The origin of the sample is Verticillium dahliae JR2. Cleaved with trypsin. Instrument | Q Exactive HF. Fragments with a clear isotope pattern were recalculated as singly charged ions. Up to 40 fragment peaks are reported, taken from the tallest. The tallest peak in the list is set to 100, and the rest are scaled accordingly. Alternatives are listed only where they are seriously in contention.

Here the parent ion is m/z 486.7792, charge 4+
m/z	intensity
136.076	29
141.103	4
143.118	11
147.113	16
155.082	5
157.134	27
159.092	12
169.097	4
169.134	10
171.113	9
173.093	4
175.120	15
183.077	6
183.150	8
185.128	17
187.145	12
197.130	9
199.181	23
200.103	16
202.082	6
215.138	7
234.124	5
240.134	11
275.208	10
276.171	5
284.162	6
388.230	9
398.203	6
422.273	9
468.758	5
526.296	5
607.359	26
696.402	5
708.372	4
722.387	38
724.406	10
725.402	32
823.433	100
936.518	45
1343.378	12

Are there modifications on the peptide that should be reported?
No, nothing to report.

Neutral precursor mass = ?
1943.088 Da [(m/z − 1.00728) × 4].

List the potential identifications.
- AQKPVSNVALLTDANFKK [near certain]

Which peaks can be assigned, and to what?
internal VA-CO: 143.118
y1: 147.113
internal AL-CO: 157.134
internal PV-CO: 169.134
internal VA: 171.113
b2-NH3: 183.077
internal AL: 185.128
internal LT-CO: 187.145
internal PV: 197.130
b2: 200.103
internal SN: 202.082
internal LT: 215.138
y2: 275.208
internal FK: 276.171
internal PVS: 284.162
internal PVSN: 398.203
y3: 422.273
y8++: 468.758
y5: 607.359
b7-NH3: 708.372
y6: 722.387
b7: 725.402
y7: 823.433
y8: 936.518

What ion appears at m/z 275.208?
m/z 275.208 is assigned as y2, that is, the last 2 residues (KK), charge 1+.

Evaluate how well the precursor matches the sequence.
Since the calculated m/z is 486.7783, the error works out to +1.9 ppm.

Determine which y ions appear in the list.
y1, y2, y3, y5, y6, y7 and y8.